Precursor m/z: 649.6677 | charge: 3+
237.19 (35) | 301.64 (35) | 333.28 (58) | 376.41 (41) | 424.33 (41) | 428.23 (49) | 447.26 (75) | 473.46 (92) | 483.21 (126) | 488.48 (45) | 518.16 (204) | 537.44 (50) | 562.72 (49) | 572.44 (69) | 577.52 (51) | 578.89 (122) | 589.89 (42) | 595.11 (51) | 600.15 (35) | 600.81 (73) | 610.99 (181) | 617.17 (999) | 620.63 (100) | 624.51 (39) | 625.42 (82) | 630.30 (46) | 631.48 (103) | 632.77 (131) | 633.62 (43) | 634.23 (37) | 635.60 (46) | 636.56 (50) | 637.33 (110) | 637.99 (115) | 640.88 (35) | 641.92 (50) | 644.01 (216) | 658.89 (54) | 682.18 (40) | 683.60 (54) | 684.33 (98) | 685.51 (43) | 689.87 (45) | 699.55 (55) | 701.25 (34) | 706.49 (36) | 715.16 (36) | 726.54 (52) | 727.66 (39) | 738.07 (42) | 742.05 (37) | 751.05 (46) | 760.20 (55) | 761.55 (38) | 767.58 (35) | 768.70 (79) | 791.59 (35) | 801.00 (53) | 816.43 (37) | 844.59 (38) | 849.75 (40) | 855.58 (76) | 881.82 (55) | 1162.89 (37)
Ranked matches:
1. (+229.16)-SPS(+79.97)PISTLSHLAGSAGR	65%
2. (+229.16)-S(+79.97)PSPISTLSHLAGSAGR	30%
The peaks do not settle the modification site.
Source protein: Metabotropic glutamate receptor 5 (Grm5, Q3UVX5); Residues: 1014-1030
What each peak is (first sequence): 617.17 is precursor-H3PO4 3+, 644.01 is precursor-H2O 3+, 518.16 is y(6), 483.21 is b(3)-H3PO4, 578.89 is y(12) 2+, 631.48 is y(7), 684.33 is y(14) 2+, 855.58 is y(9), 447.26 is y(5), 658.89 is b(10) 2+, 751.05 is b(12) 2+, 635.60 is y(13) 2+, 791.59 is b(5)

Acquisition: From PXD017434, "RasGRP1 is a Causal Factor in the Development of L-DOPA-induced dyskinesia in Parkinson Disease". organism=Mus musculus. The proteins had been digested by trypsin. The peptide ions were fragmented by CID; the mass spectrometer was Orbitrap Fusion. Fragment masses are of low resolution, good to about 0.5 m/z.